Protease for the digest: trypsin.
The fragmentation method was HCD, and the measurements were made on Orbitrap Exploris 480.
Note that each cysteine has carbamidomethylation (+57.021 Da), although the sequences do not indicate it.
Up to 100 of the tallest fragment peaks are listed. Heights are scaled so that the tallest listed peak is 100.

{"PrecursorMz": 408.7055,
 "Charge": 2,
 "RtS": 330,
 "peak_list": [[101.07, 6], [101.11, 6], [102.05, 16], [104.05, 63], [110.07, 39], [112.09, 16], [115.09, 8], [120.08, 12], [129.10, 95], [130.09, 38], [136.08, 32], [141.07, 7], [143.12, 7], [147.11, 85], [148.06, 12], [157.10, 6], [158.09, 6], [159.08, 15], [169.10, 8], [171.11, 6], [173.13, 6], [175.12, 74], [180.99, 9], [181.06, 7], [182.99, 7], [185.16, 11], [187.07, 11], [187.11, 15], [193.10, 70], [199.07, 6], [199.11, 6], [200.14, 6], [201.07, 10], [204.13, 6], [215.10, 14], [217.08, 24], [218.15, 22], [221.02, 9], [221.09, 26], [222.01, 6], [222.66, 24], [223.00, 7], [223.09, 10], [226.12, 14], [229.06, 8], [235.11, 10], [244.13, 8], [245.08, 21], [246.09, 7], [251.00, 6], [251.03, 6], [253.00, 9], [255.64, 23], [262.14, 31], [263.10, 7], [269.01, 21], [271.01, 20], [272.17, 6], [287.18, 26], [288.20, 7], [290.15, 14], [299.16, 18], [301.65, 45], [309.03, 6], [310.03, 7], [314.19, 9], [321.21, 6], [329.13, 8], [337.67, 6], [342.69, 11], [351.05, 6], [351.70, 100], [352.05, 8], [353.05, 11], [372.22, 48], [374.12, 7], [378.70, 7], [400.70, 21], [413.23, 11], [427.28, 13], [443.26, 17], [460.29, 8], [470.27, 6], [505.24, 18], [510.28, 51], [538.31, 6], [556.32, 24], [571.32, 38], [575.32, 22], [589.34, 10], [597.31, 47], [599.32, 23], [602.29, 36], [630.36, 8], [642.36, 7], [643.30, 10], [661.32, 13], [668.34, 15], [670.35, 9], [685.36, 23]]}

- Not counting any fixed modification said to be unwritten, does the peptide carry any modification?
  No reportable modification.

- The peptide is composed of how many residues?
  It has 9 residues.

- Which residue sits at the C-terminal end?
  Lysine, written K.

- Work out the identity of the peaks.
  147.11 → y1 +K
218.15 → y2 +A
372.22 → y4 +PG
443.26 → y5 +A
571.32 → y7 +GA
685.36 → y8 +N
246.09 → b2 +MN
129.10 → y1-18
130.09 → y1-17
200.14 → y2-18
668.34 → y8-17
229.06 → b2-17
101.11 → imm K
104.05 → imm M

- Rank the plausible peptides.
  MNGAAPGAK
Est. probability: 0.99

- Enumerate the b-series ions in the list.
  b2.